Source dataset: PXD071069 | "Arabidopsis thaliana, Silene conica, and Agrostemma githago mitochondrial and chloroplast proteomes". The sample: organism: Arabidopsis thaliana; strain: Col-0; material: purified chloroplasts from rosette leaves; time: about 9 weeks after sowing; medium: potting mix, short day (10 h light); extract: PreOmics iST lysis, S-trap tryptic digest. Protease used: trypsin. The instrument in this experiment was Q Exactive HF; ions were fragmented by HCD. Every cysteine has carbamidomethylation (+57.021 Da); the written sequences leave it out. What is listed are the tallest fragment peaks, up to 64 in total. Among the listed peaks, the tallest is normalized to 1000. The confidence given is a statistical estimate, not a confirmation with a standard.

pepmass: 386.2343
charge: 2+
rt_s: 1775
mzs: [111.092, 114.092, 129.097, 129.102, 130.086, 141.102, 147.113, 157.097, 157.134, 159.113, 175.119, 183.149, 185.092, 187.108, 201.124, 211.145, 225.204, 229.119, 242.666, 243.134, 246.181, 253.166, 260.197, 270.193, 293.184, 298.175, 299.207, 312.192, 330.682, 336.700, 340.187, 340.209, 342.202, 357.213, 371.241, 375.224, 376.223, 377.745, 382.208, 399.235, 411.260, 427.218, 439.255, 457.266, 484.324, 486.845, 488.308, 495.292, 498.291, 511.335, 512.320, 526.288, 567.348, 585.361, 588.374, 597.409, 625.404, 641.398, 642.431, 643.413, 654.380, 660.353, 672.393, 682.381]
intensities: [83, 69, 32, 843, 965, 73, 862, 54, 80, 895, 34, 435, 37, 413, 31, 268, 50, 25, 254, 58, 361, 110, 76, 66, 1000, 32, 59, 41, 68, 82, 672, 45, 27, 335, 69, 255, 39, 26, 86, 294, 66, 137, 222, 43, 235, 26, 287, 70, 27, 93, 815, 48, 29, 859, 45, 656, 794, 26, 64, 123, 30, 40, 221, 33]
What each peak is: y1 +K at 147.113; y2 +V at 246.181; y6 at 672.393; y6++ at 336.700; b3 +VPT at 298.175; b4 +E at 427.218; b5 +V at 526.288; y1-H2O at 129.102; y1-NH3 at 130.086; y4-NH3 at 457.266; y6-H2O at 654.380; a5 at 498.291
Proposed peptide: VPTEVVK
P(correct): 60%
Alternatives: something else 40%
Measured neutral mass: 770.454 Da